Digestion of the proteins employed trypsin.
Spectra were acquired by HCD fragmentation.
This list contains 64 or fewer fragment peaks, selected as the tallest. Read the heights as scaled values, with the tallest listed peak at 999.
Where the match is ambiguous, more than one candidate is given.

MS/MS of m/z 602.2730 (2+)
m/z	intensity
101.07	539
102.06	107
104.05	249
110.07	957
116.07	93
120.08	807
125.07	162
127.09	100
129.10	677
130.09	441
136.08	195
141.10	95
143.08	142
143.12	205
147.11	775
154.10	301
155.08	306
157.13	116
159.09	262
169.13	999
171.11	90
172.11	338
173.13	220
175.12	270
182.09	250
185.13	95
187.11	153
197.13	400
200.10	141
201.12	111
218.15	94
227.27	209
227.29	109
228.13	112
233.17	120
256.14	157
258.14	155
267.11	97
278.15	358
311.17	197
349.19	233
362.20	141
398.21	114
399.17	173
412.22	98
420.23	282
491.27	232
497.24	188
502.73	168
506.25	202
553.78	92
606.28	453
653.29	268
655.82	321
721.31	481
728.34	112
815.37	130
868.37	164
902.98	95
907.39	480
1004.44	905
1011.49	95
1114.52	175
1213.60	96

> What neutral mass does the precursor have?
1202.531 Da. Working: subtract the proton mass 1.00728 from the m/z, then multiply by 2.

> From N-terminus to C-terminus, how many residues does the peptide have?
Number of residues: 9.

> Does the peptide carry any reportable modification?
Nope.

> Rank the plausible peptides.
QAPWDMWNR
Probability correct: 0.99

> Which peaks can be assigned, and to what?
{"175.12": "y_1", "606.28": "y_4", "721.31": "y_5", "907.39": "y_6", "1004.44": "y_7", "502.73": "y_7^2+", "200.10": "b_2", "182.09": "b_2-18", "101.07": "a_1", "172.11": "a_2", "399.17": "int PWD", "104.05": "imm. M", "159.09": "imm. W"}

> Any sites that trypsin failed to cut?
None.

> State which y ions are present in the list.
y1, y4, y5, y6 and y7.